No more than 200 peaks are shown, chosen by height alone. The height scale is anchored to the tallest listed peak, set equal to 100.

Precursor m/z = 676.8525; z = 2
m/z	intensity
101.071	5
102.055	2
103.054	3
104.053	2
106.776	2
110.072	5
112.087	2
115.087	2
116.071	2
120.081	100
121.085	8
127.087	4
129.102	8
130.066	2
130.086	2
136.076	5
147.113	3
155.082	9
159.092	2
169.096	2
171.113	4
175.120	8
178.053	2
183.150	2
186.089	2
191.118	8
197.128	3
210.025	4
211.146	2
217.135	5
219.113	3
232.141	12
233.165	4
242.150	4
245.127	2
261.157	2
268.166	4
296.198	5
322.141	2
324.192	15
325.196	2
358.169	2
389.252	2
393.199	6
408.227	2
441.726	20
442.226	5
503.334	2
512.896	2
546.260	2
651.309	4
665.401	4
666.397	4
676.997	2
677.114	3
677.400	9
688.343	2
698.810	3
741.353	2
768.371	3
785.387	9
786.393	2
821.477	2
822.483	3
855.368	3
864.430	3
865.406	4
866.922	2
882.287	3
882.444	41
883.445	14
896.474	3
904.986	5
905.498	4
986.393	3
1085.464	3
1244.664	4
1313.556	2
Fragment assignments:
  175.120 y1 +R
  232.141 y2 +G
  688.343 y6
  785.387 y7 +P
  393.199 y7++
  882.444 y8 +P
  441.726 y8++
  324.192 b3 +(-17.03)-QVL
  768.371 y7-NH3
  864.430 y8-H2O
  296.198 a3
  217.135 FP-CO internal
  245.127 FP internal
  651.309 PPNNLD internal
  101.071 imm. Q
  112.087 imm. R-NH3
  120.081 imm. F
  121.085 imm. F M+1
  325.196 b3 M+1
  442.226 y8++ M+1
  786.393 y7 M+1
  883.445 y8 M+1
Peptide candidates:
1. (-17.03)-QVLFPPNNLDGR (prob. 99%)
PTMs: cyclisation to pyroglutamate on the N-terminus; Chemical formula: C61H93N17O18; Error: +1.5 ppm; Intensity explained: 60%; Bonds covered: 6 of 11; From protein: Uncharacterized protein (LtaPh_3120600, A0A640KP81); Protein positions: 34-45; Taxon: Leishmania tarentolae; Measured neutral mass: 1351.690 Da; Order not fixed by the main ion series: Q1-L3, N7-D10

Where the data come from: Species in the dataset: Leishmania tarentolae and Trypanosoma cruzi cruzi. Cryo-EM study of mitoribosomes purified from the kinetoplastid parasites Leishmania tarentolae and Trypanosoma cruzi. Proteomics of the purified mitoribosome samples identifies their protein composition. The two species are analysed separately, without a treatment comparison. Peptides were produced with trypsin as the protease. Data were collected on Q Exactive.